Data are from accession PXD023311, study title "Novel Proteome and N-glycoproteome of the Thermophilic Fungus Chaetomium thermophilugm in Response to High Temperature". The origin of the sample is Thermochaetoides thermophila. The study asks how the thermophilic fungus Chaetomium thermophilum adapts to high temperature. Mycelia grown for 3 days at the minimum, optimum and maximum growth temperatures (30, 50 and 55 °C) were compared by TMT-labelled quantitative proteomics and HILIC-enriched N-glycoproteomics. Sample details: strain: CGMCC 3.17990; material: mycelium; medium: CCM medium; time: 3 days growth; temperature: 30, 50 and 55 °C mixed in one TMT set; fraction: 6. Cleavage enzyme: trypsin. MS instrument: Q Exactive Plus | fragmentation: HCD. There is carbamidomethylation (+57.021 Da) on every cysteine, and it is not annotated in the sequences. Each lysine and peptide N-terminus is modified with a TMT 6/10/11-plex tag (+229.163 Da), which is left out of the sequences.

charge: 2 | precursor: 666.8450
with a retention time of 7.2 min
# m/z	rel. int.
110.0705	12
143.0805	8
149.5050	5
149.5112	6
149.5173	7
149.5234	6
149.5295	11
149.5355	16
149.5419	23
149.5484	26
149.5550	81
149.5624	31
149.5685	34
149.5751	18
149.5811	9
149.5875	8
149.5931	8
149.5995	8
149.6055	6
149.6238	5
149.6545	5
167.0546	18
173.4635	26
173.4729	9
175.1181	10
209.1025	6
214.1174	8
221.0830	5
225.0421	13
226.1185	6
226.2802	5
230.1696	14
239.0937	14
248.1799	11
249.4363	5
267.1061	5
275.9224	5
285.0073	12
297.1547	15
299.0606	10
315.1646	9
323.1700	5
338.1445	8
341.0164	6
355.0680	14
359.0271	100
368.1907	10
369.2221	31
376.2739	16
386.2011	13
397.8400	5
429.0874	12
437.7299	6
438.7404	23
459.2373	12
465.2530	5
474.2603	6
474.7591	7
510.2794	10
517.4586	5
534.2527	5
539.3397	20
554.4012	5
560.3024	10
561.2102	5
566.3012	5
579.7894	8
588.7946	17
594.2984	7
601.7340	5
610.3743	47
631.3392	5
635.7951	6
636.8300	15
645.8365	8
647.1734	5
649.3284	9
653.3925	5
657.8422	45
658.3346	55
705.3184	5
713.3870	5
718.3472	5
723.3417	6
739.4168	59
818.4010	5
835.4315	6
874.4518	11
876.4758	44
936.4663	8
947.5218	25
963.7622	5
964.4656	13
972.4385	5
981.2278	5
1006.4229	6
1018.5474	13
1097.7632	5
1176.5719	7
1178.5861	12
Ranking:
#1 NDGYREPPR | moderate, 80%
Neutral mass: 1331.675 Da
Annotation:
| m/z | ion |
|---|---|
| 658.3346 | precursor-NH3++ |
| 657.8422 | precursor-H2O++ |
| 369.2221 | y3+ |
| 230.1696 | cleaved tag |
| 964.4656 | b6+ |
| 459.2373 | b2+ |
| 874.4518 | y7+ |
| 175.1181 | y1+ |
| 936.4663 | a6+ |
| 579.7894 | b8++ |
| 437.7299 | y7++ |
| 835.4315 | b5+ |
| 972.4385 | y8-NH3+ |
| 818.4010 | b5-NH3+ |